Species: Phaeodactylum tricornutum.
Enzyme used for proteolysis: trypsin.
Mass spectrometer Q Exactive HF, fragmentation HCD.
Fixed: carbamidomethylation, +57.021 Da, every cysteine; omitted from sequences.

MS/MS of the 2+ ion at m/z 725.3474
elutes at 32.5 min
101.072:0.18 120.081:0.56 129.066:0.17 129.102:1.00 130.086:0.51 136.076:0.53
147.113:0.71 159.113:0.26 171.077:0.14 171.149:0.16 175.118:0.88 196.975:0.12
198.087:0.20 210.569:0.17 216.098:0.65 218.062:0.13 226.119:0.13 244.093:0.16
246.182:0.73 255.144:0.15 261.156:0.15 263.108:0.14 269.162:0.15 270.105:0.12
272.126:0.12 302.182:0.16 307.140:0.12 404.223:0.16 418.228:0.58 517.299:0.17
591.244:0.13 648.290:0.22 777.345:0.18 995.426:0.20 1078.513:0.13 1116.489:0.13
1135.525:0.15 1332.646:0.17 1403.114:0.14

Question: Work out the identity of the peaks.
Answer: 129.10 y1-H2O, 246.18 y2, 147.11 y1, 216.10 b3, 418.23 y4, 130.09 y1-NH3, 198.09 b3-H2O, 101.07 a2, 129.07 b2, 517.30 y5, 1135.53 y10, 272.13 int(VGD)

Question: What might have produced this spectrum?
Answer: AGSVDQM(ox)DLVGDVK
Posterior probability: 99%

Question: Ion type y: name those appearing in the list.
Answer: y1, y2, y4, y5 and y10.

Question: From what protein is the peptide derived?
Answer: ribose-phosphate diphosphokinase (PTTT1_LOCUS5189, A0A8J9X026), residues 104 to 117.

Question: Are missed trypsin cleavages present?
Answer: Missed cleavages: none.

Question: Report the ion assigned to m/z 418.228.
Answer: At m/z 418.228 the ion is y4, which denotes the last 4 residues (GDVK), charge 1+.